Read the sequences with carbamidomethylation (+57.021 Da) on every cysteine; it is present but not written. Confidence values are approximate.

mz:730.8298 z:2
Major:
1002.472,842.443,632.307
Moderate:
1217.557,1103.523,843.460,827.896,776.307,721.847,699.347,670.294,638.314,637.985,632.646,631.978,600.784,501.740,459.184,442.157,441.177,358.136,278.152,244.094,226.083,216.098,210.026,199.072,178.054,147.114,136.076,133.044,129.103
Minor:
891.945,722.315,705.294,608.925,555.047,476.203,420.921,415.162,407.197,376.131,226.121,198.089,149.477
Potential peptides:
#1 NENTCPLPQEMK: very high
Modified residues: only the fixed ones | Molecular formula: C59H97N17O22S2
Annotated peaks: y1 (147.11), y2 (278.15), y3 (407.20), y5 (632.31), y7 (842.44), y8 (1002.47), y8^2+ (501.74), y9 (1103.52), y10 (1217.56), b2 (244.09), b3 (358.14), b4 (459.18), y1-H2O (129.10), b2-H2O (226.08), b4-H2O (441.18), b4-NH3 (442.16), a2 (216.10), precursor-NH3^2+ (722.32), int(PQ) (226.12), int(NTC) (376.13), imm. C(cam) (133.04)

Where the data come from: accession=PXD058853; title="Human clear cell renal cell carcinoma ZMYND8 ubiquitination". Material from Homo sapiens was analysed. The study asks how the ubiquitin ligase adaptor SPOP modifies ZMYND8 in clear cell renal cell carcinoma and drives mTOR inhibitor resistance. For this dataset, tagged ZMYND8 was co-expressed with ubiquitin and SPOP in 293T cells and immunopurified (anti-HA or anti-Flag) to map ubiquitination sites. Sample conditions: strain: HEK293T; material: cell lysate immunoprecipitate; genotype: overexpression of tagged ZMYND8, ubiquitin and SPOP. The digestion used trypsin. Instrument | LTQ Orbitrap Elite. Charge deconvolution was applied to those fragments whose charge was readable.